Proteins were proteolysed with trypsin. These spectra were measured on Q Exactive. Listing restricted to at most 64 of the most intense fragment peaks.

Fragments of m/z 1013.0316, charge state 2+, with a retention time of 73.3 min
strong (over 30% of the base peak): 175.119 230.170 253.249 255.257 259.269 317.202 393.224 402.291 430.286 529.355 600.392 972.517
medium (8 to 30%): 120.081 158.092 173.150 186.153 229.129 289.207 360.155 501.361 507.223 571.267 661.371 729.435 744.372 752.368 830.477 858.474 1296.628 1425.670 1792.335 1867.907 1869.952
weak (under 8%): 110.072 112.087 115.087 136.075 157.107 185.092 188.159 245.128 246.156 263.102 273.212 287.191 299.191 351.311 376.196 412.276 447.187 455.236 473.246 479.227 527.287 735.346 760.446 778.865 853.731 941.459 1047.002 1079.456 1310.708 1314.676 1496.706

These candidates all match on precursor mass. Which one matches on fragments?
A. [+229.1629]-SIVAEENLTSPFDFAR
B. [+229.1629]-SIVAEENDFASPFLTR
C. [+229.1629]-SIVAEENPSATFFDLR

[+229.1629]-SIVAEENLTSPFDFAR, candidate A.

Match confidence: very strong, 99%
Peak assignments:
112.087,imm(R-17)
120.081,imm(F)
157.107,y1-18
158.092,y1-17
175.119,y1
185.092,int(SP)
229.129,y2-17
230.170,cleaved tag
245.128,int(PF)
246.156,y2
263.102,int(FD)
289.207,a1
317.202,b1
360.155,int(PFD)
376.196,y3-17
393.224,y3
402.291,a2
412.276,b2-18
430.286,b2
447.187,int(SPFD)
501.361,a3
507.223,int(PFDF)
529.355,b3
600.392,b4
729.435,b5
735.346,y6-17
752.368,y6
830.477,a6
858.474,b6
972.517,b7
1296.628,y11
1425.670,y12
1496.706,y13